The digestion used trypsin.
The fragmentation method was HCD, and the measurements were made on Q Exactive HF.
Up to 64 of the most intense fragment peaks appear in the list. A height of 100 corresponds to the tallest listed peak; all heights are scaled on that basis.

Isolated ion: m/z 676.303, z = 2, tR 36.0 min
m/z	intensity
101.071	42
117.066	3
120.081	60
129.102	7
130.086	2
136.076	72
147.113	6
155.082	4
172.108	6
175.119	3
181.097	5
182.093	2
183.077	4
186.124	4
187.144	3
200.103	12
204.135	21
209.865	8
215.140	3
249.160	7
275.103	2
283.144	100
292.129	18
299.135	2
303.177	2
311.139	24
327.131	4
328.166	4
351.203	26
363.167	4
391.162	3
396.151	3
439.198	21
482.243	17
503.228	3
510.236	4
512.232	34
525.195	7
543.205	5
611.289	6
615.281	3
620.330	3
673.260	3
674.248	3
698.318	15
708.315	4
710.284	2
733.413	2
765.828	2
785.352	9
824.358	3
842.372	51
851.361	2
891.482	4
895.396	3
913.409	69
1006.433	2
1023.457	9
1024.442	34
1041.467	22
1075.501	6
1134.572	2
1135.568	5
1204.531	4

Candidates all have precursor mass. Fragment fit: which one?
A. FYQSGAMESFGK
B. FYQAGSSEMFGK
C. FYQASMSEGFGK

Answer: B, FYQAGSSEMFGK. b and y ion matches: 9 for A, 14 for B and 10 for C.

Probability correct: 0.99
Explained peaks: 283.14 is a(2); 136.08 is imm. Y; 913.41 is y(9); 120.08 is imm. F; 842.37 is y(8); 101.07 is imm. Q; 1024.44 is y(10)-17; 512.23 is y(10)-18^2; 351.20 is y(3); 311.14 is b(2); 1041.47 is y(10); 439.20 is b(3); 204.14 is y(2); 292.13 is internal YQ; 482.24 is y(4); 698.32 is y(6); 200.10 is internal QA; 1023.46 is y(10)-18; 785.35 is y(7); 129.10 is y(1)-18; 172.11 is internal QA-28; 147.11 is y(1); 611.29 is y(5); 510.24 is b(4); 363.17 is internal YQA; 1204.53 is y(11); 186.12 is y(2)-18; 895.40 is y(9)-18; 824.36 is y(8)-18; 130.09 is y(1)-17